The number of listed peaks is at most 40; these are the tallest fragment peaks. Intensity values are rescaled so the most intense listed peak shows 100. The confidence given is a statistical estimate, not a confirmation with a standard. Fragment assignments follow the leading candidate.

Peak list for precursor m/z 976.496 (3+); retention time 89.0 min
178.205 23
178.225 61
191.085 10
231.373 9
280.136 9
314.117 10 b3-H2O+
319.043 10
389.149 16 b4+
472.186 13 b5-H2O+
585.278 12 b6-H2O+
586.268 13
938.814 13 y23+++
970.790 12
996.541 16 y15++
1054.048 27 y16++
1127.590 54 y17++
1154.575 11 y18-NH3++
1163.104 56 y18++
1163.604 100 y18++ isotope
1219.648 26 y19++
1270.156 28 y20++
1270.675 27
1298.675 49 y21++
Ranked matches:
- (+42.01)-ASMGTLAFDEYGRPFLIIK(+114.04)DQDRK (0.80)
- (+42.01)-ASMGTLAFDEYGRPFLIIKDQDRK(+114.04) (0.05)
Protein's organism: Homo sapiens

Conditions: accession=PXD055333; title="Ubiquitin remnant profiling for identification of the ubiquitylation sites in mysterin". The sample is from Homo sapiens. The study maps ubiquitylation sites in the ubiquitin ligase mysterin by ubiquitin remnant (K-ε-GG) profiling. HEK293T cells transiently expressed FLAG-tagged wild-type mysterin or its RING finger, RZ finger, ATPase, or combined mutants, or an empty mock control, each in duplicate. Conditions of this sample: strain: HEK293T; material: cells; genotype: mysterin RING finger and ATPase mutant (H4014N/K2426A/K2775A) overexpression; extract: K-ε-GG ubiquitin remnant peptide enrichment. Protease used: trypsin. These are HCD spectra acquired on Orbitrap Fusion Lumos.